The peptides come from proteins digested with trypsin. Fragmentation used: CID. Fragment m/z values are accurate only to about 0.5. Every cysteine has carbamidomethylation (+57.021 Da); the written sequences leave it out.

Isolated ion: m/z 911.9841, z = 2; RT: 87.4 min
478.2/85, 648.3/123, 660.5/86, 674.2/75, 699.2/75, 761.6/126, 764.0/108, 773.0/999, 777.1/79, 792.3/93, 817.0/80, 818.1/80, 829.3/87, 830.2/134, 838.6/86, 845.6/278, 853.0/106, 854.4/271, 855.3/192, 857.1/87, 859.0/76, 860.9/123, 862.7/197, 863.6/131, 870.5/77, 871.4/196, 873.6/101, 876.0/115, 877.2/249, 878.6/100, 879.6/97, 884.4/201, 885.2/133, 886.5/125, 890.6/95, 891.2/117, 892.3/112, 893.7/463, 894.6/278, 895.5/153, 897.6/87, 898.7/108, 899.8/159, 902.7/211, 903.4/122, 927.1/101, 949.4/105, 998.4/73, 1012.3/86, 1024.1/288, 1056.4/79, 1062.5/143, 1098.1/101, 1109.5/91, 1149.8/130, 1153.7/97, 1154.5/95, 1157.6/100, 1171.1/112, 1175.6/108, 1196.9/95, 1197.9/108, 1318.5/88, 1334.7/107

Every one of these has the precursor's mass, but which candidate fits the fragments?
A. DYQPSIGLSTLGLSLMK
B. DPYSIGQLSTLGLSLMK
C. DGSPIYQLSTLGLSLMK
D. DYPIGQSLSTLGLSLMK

Candidate D, DYPIGQSLSTLGLSLMK. Tally of matched b and y ions: 10 for A, 8 for B, 8 for C and 12 for D.

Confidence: 99%
What each peak is: y_4 = 478.2, y_6 = 648.3, b_6 = 674.2, y_7 = 761.6, y_15++ = 773.0, y_8 = 862.7, y_8 isotope = 863.6, precursor-H2O++ = 903.4, b_10 or y_10 = 1062.5, y_11 = 1149.8, b_11 = 1175.6, y_13 = 1334.7